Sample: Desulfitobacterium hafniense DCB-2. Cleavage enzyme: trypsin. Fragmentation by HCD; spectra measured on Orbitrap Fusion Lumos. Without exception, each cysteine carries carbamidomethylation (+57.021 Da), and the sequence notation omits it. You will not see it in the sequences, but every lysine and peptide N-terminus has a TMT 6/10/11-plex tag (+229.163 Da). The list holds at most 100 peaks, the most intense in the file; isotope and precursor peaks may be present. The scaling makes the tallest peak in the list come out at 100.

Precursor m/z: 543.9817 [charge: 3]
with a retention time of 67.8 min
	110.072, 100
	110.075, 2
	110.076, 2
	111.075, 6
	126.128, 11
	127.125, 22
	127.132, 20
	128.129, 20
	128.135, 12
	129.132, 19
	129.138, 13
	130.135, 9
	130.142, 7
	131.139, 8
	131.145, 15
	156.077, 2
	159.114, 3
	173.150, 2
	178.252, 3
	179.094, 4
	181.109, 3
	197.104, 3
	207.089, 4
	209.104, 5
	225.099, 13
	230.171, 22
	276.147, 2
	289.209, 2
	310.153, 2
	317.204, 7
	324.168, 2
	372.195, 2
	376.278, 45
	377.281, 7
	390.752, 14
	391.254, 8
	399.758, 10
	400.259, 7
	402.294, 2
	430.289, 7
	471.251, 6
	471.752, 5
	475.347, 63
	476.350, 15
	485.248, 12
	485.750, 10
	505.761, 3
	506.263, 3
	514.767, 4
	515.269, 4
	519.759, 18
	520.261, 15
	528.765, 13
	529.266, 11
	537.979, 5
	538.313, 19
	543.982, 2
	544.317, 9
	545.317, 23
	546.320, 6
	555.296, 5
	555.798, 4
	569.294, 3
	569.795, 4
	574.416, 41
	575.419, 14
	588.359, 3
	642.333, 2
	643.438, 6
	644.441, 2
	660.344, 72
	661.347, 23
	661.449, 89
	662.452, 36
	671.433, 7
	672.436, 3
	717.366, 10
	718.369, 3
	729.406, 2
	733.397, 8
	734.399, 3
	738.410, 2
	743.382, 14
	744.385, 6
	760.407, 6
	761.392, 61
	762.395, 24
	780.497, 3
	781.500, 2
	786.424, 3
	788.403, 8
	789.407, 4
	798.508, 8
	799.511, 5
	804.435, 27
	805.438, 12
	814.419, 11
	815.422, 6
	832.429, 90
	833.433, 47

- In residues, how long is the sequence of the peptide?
  Length: 11 residues.

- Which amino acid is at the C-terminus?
  Lysine, symbol K.

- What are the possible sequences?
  {"SLDDTAHSVVK": "99%"}

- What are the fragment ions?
    376.28 y1
  475.35 y2
  574.42 y3
  661.45 y4
  798.51 y5
  399.76 y5++
  317.20 b1
  430.29 b2
  660.34 b4
  761.39 b5
  832.43 b6
  485.25 b7++
  528.77 b8++
  643.44 y4-H2O
  780.50 y5-H2O
  390.75 y5-H2O++
  642.33 b4-H2O
  743.38 b5-H2O
  814.42 b6-H2O
  519.76 b8-H2O++
  569.29 b9-H2O++
  289.21 a1
  402.29 a2
  733.40 a5
  804.44 a6
  537.98 p-H2O+++
  543.98 p+++
  181.11 int(AH-CO)
  197.10 int(HS-CO)
  207.09 int(HS-H2O)
  209.10 int(AH)
  225.10 int(HS)
  310.15 int(TAH)
  324.17 int(HSV)
  110.07 Imm-H
  230.17 intact tag
  126.13 reporter
  127.13 reporter
  127.13 reporter
  128.13 reporter
  128.14 reporter
  129.13 reporter
  129.14 reporter
  130.14 reporter
  130.14 reporter
  131.14 reporter
  131.15 reporter
  111.08 Imm-H isotope
  377.28 y1 isotope
  391.25 y5-H2O++ isotope
  400.26 y5++ isotope
  476.35 y2 isotope
  485.75 b7++ isotope
  520.26 b8-H2O++ isotope
  529.27 b8++ isotope
  569.80 b9-H2O++ isotope
  575.42 y3 isotope
  644.44 y4-H2O isotope
  661.35 b4 isotope
  662.45 y4 isotope
  734.40 a5 isotope
  744.39 b5-H2O isotope
  762.40 b5 isotope
  781.50 y5-H2O isotope
  799.51 y5 isotope
  805.44 a6 isotope
  815.42 b6-H2O isotope
  833.43 b6 isotope

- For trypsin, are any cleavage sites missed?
  No site was missed.

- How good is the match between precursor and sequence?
  The m/z calculates to 543.9786, so the error is +5.7 ppm.